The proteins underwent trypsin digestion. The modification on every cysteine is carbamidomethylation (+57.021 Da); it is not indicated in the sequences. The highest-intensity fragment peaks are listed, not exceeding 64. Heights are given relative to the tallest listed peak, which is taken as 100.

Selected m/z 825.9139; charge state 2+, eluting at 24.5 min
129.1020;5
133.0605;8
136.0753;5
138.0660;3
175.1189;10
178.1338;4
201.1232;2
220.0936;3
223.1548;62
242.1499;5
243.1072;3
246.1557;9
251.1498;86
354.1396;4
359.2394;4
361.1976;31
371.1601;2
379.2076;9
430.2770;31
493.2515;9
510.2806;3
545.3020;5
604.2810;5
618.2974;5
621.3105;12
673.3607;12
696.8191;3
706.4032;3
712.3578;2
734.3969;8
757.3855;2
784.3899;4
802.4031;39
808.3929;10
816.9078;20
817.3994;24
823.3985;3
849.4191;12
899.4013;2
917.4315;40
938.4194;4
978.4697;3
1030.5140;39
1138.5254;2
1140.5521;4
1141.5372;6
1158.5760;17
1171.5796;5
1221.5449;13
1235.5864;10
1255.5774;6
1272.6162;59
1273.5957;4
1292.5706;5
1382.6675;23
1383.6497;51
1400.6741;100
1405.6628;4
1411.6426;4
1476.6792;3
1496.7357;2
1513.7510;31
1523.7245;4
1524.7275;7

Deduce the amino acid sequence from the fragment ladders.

The precursor ion at m/z 825.9139 carries charge 2+, so its neutral mass is 1649.813 Da.

y series, read from the C-terminus, beginning at water plus a proton (19.018):
y1 175.1189: +156.1011 = R
y2 246.1557: +71.0368 = A
y3 359.2394: +113.0837 = L/I
y4 430.2770: +71.0376 = A
y5 545.3020: +115.0250 = D
y6 673.3607: +128.0587 = Q
y7 802.4031: +129.0424 = E
y8 917.4315: +115.0284 = D
y9 1030.5140: +113.0825 = L/I
y10 1158.5760: +128.0620 = Q
y11 1272.6162: +114.0402 = N
y12 1400.6741: +128.0579 = Q
y13 1513.7510: +113.0769 = L/I
Between the last y ion and the whole peptide (MH+): 137.07 = H

b ions: N-terminus first, starting mass one proton (1.007):
b2 251.1498: +250.1425 = maybe H + L/I; order not shown
b3 379.2076: +128.0578 = Q
b4 493.2515: +114.0439 = N
b5 621.3105: +128.0590 = Q
b6 734.3969: +113.0864 = L/I
b7 849.4191: +115.0222 = D
b8 978.4697: +129.0506 = E
b10 1221.5449: +243.0752 = maybe D + Q, or E + N; order not shown
b12 1405.6628: +184.1179 = maybe A + L/I; order not shown
From the end of the b ladder to the whole peptide (MH+, less water): 227.15 = maybe A + R, or K + V; order not shown

Record: peptide HLQNQIDEQDAIAR, matched; mass 1649.812 Da, calculated. Telling L from I takes more than these masses.

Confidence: 99%
Annotation: 175.1189 -> y1 | 223.1548 -> a2 | 242.1499 -> internal-LQ | 243.1072 -> internal-QN | 246.1557 -> y2 | 251.1498 -> b2 | 359.2394 -> y3 | 361.1976 -> b3-H2O | 379.2076 -> b3 | 430.2770 -> y4 | 493.2515 -> b4 | 545.3020 -> y5 | 604.2810 -> b5-NH3 | 621.3105 -> b5 | 673.3607 -> y6 | 706.4032 -> a6 | 734.3969 -> b6 | 757.3855 -> y13^2+ | 784.3899 -> y7-H2O | 802.4031 -> y7 | 816.9078 -> precursor-H2O^2+ | 817.3994 -> precursor-NH3^2+ | 849.4191 -> b7 | 917.4315 -> y8 | 978.4697 -> b8 | 1030.5140 -> y9 | 1140.5521 -> y10-H2O | 1141.5372 -> y10-NH3 | 1158.5760 -> y10 | 1221.5449 -> b10 | 1255.5774 -> y11-NH3 | 1272.6162 -> y11 | 1382.6675 -> y12-H2O | 1383.6497 -> y12-NH3 | 1400.6741 -> y12 | 1405.6628 -> b12 | 1496.7357 -> y13-NH3 | 1513.7510 -> y13